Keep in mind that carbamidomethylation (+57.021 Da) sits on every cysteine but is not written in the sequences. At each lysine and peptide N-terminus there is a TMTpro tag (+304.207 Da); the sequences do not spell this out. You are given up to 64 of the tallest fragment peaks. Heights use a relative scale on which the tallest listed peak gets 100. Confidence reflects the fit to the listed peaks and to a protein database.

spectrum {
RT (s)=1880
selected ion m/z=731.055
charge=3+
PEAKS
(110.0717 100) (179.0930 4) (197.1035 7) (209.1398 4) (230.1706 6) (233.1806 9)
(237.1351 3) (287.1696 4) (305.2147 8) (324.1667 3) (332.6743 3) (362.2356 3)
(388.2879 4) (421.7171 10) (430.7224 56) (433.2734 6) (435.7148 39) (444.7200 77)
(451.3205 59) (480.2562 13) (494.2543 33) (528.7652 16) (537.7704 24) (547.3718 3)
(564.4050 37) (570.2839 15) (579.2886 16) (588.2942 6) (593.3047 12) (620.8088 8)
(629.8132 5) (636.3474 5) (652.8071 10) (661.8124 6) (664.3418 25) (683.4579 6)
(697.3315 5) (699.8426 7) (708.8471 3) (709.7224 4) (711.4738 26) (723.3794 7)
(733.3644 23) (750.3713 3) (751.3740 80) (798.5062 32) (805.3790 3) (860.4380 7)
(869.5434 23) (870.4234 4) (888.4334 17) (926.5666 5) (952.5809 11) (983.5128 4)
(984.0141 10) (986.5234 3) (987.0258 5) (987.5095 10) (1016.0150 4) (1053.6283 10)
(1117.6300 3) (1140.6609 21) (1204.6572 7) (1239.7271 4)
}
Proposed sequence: GACASHVSTM(+15.99)ASFLK
Match probability: 0.99
Runners-up: none
Modifications: oxidation on M10 | Theoretical neutral mass: 2190.1422 Da | Cleavages seen: 14 of 14 | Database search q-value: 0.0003 | Source protein: Drebrin-like protein (DBNL, Q9UJU6) | Order not fixed by the main ion series: none
Labelled peaks: 110.07 = imm H; 209.14 = int. HV-CO; 237.14 = int. HV; 305.21 = whole tag; 324.17 = int. SHV; 362.24 = b1; 433.27 = b2; 435.71 = b6-H2O^2+; 444.72 = b6^2+; 451.32 = y1; 494.25 = b7^2+; 528.77 = b8-H2O^2+; 537.77 = b8^2+; 564.41 = y2; 579.29 = b9-H2O^2+; 588.29 = b9^2+; 593.30 = b3; 636.35 = a4; 652.81 = b10-H2O^2+; 661.81 = b10^2+; 664.34 = b4; 697.33 = b11^2+; 709.72 = parent-CH4SO^3+; 711.47 = y3; 723.38 = a5; 733.36 = b5-H2O; 751.37 = b5; 798.51 = y4; 805.38 = b13-H2O^2+; 860.44 = a6; 869.54 = y5; 870.42 = b6-H2O; 888.43 = b6; 952.58 = y6-CH4SO; 987.51 = b7; 1053.63 = y7-CH4SO; 1117.63 = y7; 1140.66 = y8-CH4SO; 1204.66 = y8; 1239.73 = y9-CH4SO

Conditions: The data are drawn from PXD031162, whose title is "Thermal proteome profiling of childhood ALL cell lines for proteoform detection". Biological source: Homo sapiens. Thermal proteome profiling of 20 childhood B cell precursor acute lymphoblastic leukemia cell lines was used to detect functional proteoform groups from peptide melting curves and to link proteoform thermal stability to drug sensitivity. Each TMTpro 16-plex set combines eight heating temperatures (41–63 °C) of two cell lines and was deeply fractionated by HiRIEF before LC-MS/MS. Sample details: material: cells; health: childhood B cell precursor acute lymphoblastic leukemia; extract: soluble protein after heat treatment; fraction: 57. The digesting enzyme was trypsin. Peptides were fragmented with HCD and the spectra were recorded on Q Exactive HF.